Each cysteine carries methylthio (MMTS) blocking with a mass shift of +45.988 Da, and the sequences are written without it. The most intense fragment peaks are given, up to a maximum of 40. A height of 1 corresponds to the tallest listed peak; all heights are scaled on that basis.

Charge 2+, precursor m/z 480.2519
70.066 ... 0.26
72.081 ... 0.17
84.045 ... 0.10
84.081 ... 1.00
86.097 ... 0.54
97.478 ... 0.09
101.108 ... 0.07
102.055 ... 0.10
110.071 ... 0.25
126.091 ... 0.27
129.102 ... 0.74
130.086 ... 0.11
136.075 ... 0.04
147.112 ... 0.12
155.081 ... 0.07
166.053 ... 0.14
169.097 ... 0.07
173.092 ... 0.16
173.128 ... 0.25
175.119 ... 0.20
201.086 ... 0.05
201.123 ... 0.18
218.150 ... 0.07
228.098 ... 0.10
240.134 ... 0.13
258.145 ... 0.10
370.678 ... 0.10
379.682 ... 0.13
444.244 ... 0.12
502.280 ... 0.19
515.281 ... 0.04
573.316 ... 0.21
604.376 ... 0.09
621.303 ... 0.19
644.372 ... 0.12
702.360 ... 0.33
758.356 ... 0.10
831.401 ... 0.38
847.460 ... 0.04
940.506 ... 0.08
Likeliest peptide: KEEAPMVR
ID confidence: very high
Mods: none; Cleavages seen: 5 of 7; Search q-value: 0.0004; From protein: Deoxyhypusine hydroxylase (LIA1, P47120); Residues whose order the peaks leave open: P5-V7
Ions assigned: Imm-K-NH3 = 84.081, y7 = 831.401, y6 = 702.360, Imm-P = 70.066, y5 = 573.316, y1 = 175.119, y4 = 502.280, Imm-V = 72.081, b2-H2O = 240.134, Imm-E-H2O = 84.045, Imm-E = 102.055, b2 = 258.145, a1 = 101.108

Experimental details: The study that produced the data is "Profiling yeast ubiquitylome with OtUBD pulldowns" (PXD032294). The sample comes from Saccharomyces cerevisiae. Sample conditions: material: whole cell lysate, affinity pulldown eluate; medium: YPD; time: mid-exponential phase. Proteins were subjected to digestion with trypsin. Mass spectrometer used: Q Exactive.